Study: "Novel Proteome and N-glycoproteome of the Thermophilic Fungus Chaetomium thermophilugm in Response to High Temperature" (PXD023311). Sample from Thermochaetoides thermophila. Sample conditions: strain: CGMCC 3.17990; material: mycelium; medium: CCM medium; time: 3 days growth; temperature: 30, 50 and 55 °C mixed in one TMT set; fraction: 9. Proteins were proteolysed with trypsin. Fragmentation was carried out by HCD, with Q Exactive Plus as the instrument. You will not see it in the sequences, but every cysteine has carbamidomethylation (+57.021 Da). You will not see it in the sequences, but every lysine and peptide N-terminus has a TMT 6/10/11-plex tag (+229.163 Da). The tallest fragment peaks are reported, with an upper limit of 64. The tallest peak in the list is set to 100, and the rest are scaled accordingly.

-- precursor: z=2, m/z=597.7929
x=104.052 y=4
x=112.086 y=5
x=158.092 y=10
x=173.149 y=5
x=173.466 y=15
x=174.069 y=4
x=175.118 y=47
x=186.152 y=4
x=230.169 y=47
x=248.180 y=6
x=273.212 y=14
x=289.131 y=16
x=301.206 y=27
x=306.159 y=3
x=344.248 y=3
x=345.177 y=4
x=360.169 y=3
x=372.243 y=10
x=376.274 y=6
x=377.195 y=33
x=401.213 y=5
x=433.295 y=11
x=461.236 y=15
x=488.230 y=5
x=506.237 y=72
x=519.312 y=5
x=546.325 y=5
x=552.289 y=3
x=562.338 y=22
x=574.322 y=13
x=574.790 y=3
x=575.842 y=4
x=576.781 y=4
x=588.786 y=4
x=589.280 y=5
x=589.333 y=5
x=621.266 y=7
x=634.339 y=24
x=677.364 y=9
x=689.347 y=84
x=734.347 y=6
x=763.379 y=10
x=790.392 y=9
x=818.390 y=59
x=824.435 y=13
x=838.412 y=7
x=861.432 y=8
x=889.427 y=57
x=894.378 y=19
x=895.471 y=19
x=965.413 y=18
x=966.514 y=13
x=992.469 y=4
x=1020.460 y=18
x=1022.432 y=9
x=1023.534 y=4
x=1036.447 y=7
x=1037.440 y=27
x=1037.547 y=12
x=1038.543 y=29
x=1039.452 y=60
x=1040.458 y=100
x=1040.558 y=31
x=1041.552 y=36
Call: ACIDEAMR
Confidence in the match: almost certain, 99%
PTMs: only the fixed ones | Monoisotopic mass: 1193.5736 Da | Bonds covered: 7 of 7 | Organism: Chaetomium thermophilum | Measured neutral mass: 1193.571 Da | Order not shown by the fragments: none
Peak labels:
- imm(M), 104.052
- imm(R-NH3), 112.086
- y1-NH3, 158.092
- y1, 175.118
- tag ion, 230.169
- a1, 273.212
- y2-NH3, 289.131
- b1, 301.206
- y2, 306.159
- y3-NH3, 360.169
- y3, 377.195
- b2, 461.236
- y4-H2O, 488.230
- y4, 506.237
- a3, 546.325
- b3, 574.322
- p-H2O²⁺, 588.786
- p-NH3²⁺, 589.280
- y5, 621.266
- b4, 689.347
- y6, 734.347
- a5, 790.392
- b5, 818.390
- a6, 861.432
- b6, 889.427
- y7, 894.378
- a7, 992.469
- b7, 1020.460
Likely interfering peptide: AAFDEGK/2 at m/z 598.34, with b2 372.243, y1 376.274, y2 433.295, b3 519.312, y3 562.338, b4 634.339, y4 677.364, b5 763.379, y5 824.435, y6 895.471